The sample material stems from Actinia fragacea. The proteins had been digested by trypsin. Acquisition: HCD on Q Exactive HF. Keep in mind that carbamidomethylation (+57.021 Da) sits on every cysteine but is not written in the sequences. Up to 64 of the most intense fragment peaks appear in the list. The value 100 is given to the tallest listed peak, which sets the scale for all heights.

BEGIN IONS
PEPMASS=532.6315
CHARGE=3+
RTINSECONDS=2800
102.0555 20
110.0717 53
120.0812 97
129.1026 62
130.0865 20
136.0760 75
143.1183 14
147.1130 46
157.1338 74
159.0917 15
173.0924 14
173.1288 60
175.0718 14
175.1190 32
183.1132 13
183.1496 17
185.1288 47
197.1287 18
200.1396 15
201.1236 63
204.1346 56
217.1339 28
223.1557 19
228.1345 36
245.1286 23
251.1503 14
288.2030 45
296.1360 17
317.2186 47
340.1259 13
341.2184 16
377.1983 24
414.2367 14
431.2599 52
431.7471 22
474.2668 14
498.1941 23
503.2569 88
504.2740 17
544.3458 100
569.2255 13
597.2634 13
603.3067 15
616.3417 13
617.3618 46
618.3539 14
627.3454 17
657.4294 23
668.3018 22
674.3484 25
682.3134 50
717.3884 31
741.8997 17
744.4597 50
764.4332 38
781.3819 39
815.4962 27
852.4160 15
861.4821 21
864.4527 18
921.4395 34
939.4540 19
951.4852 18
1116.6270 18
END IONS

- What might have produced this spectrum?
  LASAHSDVASIINLGK - almost certain

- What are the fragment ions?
  544.3458 (y5), 157.1338 (a2), 201.1236 (SI internal), 129.1026 (y1-H2O), 173.1288 (SI-CO internal), 204.1346 (y2), 110.0717 (imm. H), 431.2599 (y4), 744.4597 (y7), 682.3134 (b7), 317.2186 (y3), 185.1288 (b2), 147.1130 (y1), 781.3819 (b8), 228.1345 (IN internal), 921.4395 (b10-H2O), 815.4962 (y8), 657.4294 (y6), 130.0865 (y1-NH3), 939.4540 (b10), 1116.6270 (y11), 296.1360 (SAH internal), 627.3454 (y12^2), 741.8997 (y15^2), 341.2184 (IIN internal), 200.1396 (IN-CO internal), 852.4160 (b9), 414.2367 (y4-NH3), 183.1132 (SI-H2O internal), 340.1259 (HSD internal)

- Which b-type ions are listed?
  b2, b7, b8, b9 and b10.

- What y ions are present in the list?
  y1, y2, y3, y4, y5, y6, y7, y8, y11, y12 and y15.

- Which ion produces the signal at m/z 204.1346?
  m/z 204.1346 is identified as y2, representing the last 2 residues (GK), charge 1+.

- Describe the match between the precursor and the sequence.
  The calculated m/z is 532.6299, so the error is +3.0 ppm.